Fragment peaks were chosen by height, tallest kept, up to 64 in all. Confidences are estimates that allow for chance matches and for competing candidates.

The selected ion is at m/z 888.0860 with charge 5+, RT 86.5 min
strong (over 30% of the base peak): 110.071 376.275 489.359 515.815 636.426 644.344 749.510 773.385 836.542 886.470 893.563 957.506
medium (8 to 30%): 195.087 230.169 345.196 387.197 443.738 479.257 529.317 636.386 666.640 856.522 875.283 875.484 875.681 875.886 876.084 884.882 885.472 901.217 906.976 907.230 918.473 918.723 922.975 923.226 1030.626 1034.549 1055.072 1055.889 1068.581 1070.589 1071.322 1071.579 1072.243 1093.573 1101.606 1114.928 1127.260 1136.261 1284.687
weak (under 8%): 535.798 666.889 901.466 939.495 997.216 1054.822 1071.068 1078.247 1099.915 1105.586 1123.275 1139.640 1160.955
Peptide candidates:
  [TMT6plex]-DLADELALVDVM[Oxidation]EDK[TMT6plex]LK[TMT6plex]GEMMDLQHGSLFLK[TMT6plex] (0.35)
  [TMT6plex]-DLADELALVDVMEDK[TMT6plex]LK[TMT6plex]GEM[Oxidation]MDLQHGSLFLK[TMT6plex] (0.30)
  [TMT6plex]-DLADELALVDVMEDK[TMT6plex]LK[TMT6plex]GEMM[Oxidation]DLQHGSLFLK[TMT6plex] (0.30)
Protein match: L-lactate dehydrogenase A chain (Ldha, P06151); Position in protein: 43-73
Assignments for the first candidate:
ion	m/z
imm H	110.071
y6	893.563
b5	773.385
y3	636.426
b7	957.506
y2	489.359
y7^2	515.815
y1	376.275
y5	836.542
y4	749.510
b4	644.344
b6	886.470
precursor-64^5 13C2	875.681
intact tag	230.169
b24^3	1136.261
precursor-64^5 13C	875.484
b8	1070.589
b22^3	1055.889
precursor-64^5 13C3	875.886
b10	1284.687
b23^3	1093.573
precursor-64^5	875.283
y7	1030.626
b3	529.317
b1	345.196
HG internal	195.087
y9^2	636.386
b7-18	939.495

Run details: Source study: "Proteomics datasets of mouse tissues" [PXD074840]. Sample species: Mus musculus. Digestion of the proteins employed trypsin. Instrument = Orbitrap Exploris 240; fragmentation = HCD.